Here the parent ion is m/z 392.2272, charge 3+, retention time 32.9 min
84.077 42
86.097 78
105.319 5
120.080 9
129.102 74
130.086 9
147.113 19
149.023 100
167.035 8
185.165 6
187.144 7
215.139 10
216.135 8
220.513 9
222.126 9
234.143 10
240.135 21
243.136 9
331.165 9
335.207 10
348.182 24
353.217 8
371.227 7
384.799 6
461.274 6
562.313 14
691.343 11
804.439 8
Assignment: IEKLETINSK
Match confidence: 99%
Modifications: none
Monoisotopic mass: 1173.6605 Da
Precursor mass error: -0.6 ppm
Matched intensity: 55%
Bonds covered: 7 of 9
Protein: Conserved domain protein (SP_1363, A0A0H2UQG8)
Organism: Streptococcus pneumoniae
Peak labels: 147.11: y(1) | 234.14: y(2) | 348.18: y(3) | 461.27: y(4) | 562.31: y(5) | 804.44: y(7) | 243.14: b(2) | 371.23: b(3) | 129.10: y(1)-H2O | 130.09: y(1)-NH3 | 216.14: y(2)-H2O | 331.17: y(3)-NH3 | 353.22: b(3)-H2O | 215.14: a(2) | 86.10: imm. L/I

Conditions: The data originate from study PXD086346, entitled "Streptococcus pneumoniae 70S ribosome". Biological source: Streptococcus pneumoniae TIGR4. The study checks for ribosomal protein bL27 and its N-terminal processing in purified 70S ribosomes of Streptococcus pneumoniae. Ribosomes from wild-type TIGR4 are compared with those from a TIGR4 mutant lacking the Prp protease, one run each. The sample: strain: TIGR4; material: purified 70S ribosome; genotype: wild type; extract: in-gel trypsin digest, three gel slices. Enzymatic digestion was performed using trypsin. Spectra were acquired on Q Exactive HF.